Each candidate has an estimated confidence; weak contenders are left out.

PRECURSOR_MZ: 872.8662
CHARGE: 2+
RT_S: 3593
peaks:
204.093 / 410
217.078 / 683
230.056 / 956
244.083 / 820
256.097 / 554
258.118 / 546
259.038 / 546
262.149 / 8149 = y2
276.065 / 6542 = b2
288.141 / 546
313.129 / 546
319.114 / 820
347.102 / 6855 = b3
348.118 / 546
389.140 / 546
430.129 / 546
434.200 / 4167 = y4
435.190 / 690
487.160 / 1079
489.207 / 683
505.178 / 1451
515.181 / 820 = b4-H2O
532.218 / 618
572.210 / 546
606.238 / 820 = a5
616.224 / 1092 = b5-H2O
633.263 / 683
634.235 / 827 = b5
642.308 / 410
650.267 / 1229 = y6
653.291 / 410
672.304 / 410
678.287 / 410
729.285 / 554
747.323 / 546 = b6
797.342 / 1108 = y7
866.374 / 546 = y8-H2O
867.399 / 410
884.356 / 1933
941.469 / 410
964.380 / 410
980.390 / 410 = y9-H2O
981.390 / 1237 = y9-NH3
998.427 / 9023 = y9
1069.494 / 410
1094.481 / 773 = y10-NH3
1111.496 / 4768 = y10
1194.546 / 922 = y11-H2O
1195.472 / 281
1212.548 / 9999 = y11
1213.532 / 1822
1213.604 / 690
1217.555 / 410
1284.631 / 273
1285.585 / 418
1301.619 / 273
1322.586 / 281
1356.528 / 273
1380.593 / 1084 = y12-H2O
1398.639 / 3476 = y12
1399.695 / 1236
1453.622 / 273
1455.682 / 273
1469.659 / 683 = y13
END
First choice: C[Carbamidomethyl]DAWTINSFTDGDSR (prob. 0.99)
PTMs: carbamidomethylation on C1
Elemental formula: C72H105N21O28S
Cleavages seen: 9 of 14
Stretches of unproven order: C1-D2, N7-S8, T10-D11, G12-D13, S14-R15

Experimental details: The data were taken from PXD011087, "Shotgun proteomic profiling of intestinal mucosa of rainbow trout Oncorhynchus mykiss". Species of origin: Oncorhynchus mykiss. The sample: material: posterior intestinal mucosa; treatment: Yersinia ruckeri biotype 1 (CSF007-82) bath exposure; time: 3 days post exposure; extract: FASP tryptic digest. Proteolysis: trypsin. Tandem mass spectra were obtained on TripleTOF 5600.